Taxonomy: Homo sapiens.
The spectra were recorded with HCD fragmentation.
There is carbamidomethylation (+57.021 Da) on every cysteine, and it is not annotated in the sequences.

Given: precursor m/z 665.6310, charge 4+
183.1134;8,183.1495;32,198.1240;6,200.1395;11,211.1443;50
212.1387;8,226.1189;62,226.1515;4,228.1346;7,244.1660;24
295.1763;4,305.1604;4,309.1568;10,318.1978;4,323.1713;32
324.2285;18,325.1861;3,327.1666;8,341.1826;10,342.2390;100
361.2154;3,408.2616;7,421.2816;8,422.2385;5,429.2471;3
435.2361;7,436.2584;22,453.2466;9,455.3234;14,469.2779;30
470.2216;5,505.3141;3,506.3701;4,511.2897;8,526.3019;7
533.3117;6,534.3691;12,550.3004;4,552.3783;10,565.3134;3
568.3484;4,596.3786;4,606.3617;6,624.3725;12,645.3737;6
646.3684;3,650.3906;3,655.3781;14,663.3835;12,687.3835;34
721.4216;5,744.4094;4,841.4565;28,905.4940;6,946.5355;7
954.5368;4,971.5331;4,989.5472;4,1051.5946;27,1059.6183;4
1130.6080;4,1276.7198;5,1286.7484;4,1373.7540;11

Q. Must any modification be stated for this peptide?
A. Modifications to report: none.

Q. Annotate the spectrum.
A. 244.1660 (y2), 469.2779 (y4), 568.3484 (y5), 655.3781 (y6), 841.4565 (y7), 954.5368 (y8), 1051.5946 (y9), 526.3019 (y9^2), 1373.7540 (y12), 687.3835 (y12^2), 228.1346 (b2), 325.1861 (b3), 453.2466 (b4), 550.3004 (b5), 663.3835 (b6), 989.5472 (b9), 1286.7484 (b12), 435.2361 (b4-18), 645.3737 (b6-18), 971.5331 (b9-18), 200.1395 (a2), 309.1568 (int. PQT-18), 323.1713 (int. PQP), 327.1666 (int. PQT), 422.2385 (int. VPQP), 436.2584 (int. PQPI), 511.2897 (int. PQTLA), 533.3117 (int. PQPIP), 624.3725 (int. PQTLAL), 650.3906 (int. PIPQTL)

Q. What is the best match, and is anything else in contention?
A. {"QVPQPIPQTLALPPQPLWSVPQPK": "99%"}

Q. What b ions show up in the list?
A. b2, b3, b4, b5, b6, b9 and b12.

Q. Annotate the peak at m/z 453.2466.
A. m/z 453.2466 is due to b4, that is, the first 4 residues (QVPQ), charge 1+.